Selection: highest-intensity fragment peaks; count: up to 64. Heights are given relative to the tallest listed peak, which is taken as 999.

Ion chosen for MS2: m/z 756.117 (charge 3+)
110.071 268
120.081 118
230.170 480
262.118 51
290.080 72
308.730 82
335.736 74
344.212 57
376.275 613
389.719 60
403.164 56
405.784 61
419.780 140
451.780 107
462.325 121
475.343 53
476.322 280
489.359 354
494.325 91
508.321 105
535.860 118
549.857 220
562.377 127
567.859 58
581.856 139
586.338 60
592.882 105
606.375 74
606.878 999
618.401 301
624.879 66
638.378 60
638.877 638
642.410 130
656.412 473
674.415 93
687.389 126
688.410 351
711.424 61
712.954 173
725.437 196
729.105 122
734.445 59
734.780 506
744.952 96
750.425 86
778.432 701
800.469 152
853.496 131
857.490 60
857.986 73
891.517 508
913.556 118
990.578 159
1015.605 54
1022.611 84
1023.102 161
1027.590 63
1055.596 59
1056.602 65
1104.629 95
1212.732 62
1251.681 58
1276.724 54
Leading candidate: (+229.16)-M(+15.99)K(+229.16)PALFNVLC(+57.02)EIK(+229.16)
Estimated confidence: 0.99
Also possible: none
Modifications: a TMT 6/10/11-plex tag on the N-terminus, oxidation on M1, a TMT 6/10/11-plex tag on K2, carbamidomethylation on C10 and a TMT 6/10/11-plex tag on K13; Chemical formula: C95[13C]12H179N20[15N]3O25S2; Calculated mass: 2265.3198 Da; Neutral mass: 2265.329 Da; Order taken from the database: M1-A4
Assigned peaks: {"120.081": "Imm-F", "230.170": "tag ion", "262.118": "int. FN", "290.080": "int. C(+57.02)E", "376.275": "y1", "389.719": "y4 2+", "403.164": "int. LC(+57.02)E", "451.780": "b4 2+", "489.359": "y2", "508.321": "b5 2+", "581.856": "b6 2+", "618.401": "y3", "638.877": "b7 2+", "688.410": "b8 2+", "734.780": "precursor-CH4SO 3+", "744.952": "b9 2+", "778.432": "y4", "891.517": "y5", "990.578": "y6", "1104.629": "y7"}

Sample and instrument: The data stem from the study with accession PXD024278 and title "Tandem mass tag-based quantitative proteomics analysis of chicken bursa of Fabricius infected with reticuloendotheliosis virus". The sample was taken from Gallus gallus. Digestion: trypsin. The measurements used Q Exactive Plus as the mass spectrometer and HCD for fragmentation.